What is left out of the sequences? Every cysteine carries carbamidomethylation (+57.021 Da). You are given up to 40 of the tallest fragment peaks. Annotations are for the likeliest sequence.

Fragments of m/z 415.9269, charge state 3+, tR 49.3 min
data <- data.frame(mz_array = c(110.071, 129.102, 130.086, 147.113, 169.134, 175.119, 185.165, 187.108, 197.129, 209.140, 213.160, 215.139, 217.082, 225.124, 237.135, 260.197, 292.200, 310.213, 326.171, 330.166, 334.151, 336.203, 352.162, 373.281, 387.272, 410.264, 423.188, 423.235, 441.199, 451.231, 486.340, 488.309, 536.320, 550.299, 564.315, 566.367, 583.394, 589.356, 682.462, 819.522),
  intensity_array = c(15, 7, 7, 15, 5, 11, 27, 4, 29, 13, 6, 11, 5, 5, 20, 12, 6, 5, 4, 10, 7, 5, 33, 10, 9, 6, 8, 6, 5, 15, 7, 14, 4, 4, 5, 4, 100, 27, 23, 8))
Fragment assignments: y1 +R 175.119, y3 +IV 387.272, y4 +V 486.340, y5 +P 583.394, y5^2 292.200, y6 +V 682.462, y7 +H 819.522, y7^2 410.264, b2 +LV 213.160, b5 +DVH 564.315, y5-NH3 566.367, a2 185.165, a5 536.320, int VP-CO 169.134, int VP 197.129, int VH-CO 209.140, int VH 237.135, int PVI 310.213, int VHV 336.203, int DVH 352.162, int VDVH 451.231, immonium H 110.071
Top hit: LVDVHVPVIVR (very high)
PTMs: none; Monoisotopic mass: 1244.7605 Da; Cleavages seen: 7 of 10; From protein: Succinate--CoA ligase [ADP-forming] subunit beta (sucC, A0AA86AL55); Location: 338-348; Residues the ladder does not order: L1-V2, D3-V4, I9-V10

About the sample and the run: Species listed for the study: Sulfurospirillum multivorans and Sulfurospirillum cavolei NBRC 109482. Proteomics of Sulfurospirillum multivorans and Sulfurospirillum cavolei to study fermentative hydrogen production. Cells were grown on pyruvate alone (fermentation) or pyruvate with fumarate as electron acceptor (respiration), and their proteomes were compared to identify the hydrogenase and enzymes involved in fermentation. Recorded for this sample: material: cells; extract: crude extract, short SDS gel cleanup. Cleaved with trypsin. The measurements used Orbitrap Fusion as the mass spectrometer and HCD for fragmentation.